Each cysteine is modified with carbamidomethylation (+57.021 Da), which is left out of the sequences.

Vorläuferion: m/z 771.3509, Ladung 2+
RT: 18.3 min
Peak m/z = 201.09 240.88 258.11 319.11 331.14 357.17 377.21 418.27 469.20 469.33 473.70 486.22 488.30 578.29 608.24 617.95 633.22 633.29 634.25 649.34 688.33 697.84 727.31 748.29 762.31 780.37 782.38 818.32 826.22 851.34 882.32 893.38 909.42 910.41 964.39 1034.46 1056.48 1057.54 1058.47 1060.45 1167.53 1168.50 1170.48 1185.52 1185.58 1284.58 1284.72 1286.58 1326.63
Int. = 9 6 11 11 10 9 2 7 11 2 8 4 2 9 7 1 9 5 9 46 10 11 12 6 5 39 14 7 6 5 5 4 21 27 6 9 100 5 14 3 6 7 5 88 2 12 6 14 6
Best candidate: [+42.0106]-SQVEFEMACASLK (0.99)
PTMs: acetylation on the N-terminus
Theoretical neutral mass: 1540.6902 Da
Share of listed intensity explained: 63%
Cleavages seen: 8 of 12
Protein match: Diazepam-binding inhibitor-like 5 (Dbil5, O09035)
Location: 2-14
Taxon: Mus musculus
Precursor neutral mass: 1540.687 Da
Stretches of unproven order: S1-Q2, A10-K13
Marked peaks: 1056.48 y9, 1185.52 y10, 649.34 y6, 780.37 y7, 909.42 y8, 1284.58 y11, 319.11 internal-CAS, 697.84 y12-H2O++, 258.11 b2, 357.17 b3, 578.29 y5, 1168.50 y10-NH3, 418.27 y4, 964.39 b8, 1167.53 y10-H2O, 762.31 b6, 633.29 b5, 486.22 b4, 893.38 b7

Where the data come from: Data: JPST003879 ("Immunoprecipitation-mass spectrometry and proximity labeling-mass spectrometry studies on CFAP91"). Organism: Mus musculus. Conditions of this sample: method: nanoLC-MS/MS, timsTOF Pro. The peptides result from digestion with trypsin.